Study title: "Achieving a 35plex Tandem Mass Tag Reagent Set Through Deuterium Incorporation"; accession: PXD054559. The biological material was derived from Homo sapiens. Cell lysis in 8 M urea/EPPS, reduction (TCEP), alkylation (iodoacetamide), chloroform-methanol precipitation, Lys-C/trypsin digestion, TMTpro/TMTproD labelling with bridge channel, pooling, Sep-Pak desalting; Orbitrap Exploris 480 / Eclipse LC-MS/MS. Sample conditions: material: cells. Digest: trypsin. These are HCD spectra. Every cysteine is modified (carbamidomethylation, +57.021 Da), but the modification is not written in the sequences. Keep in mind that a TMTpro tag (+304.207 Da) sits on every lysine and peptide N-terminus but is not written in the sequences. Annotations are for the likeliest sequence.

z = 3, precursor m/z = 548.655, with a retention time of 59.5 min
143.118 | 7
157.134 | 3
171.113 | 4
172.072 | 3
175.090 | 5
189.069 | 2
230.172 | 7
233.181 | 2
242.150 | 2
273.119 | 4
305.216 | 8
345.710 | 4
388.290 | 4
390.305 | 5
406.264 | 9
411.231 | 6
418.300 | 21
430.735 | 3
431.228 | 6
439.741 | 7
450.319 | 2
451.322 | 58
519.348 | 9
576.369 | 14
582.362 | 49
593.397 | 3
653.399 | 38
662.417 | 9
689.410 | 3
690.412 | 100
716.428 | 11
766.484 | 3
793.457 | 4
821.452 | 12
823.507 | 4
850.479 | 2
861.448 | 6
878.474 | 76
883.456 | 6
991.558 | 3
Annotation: y1 at 451.32, y2 at 582.36, y3 at 653.40, y4 at 766.48, y5 at 823.51, b1 at 418.30, b2 at 519.35, b3 at 576.37, b4 at 690.41, b5 at 821.45, b6 at 878.47, b7 at 991.56, b6-NH3 at 861.45, a1 at 390.31, a4 at 662.42, a5 at 793.46, a6 at 850.48, internal GL-CO at 143.12, internal GL at 171.11, internal GN at 172.07, internal MG at 189.07, internal GLA at 242.15, internal TGN at 273.12, cleaved tag at 305.22
Peptide candidates:
- ITGNMGLAMK	high
PTMs: only the fixed ones | Share of listed intensity explained: 85% | Bonds covered: 9 of 9 | Source protein: Sterol carrier protein 2 (SCP2, P22307) | Species: Homo sapiens | Neutral mass: 1642.943 Da | Order not shown by the fragments: none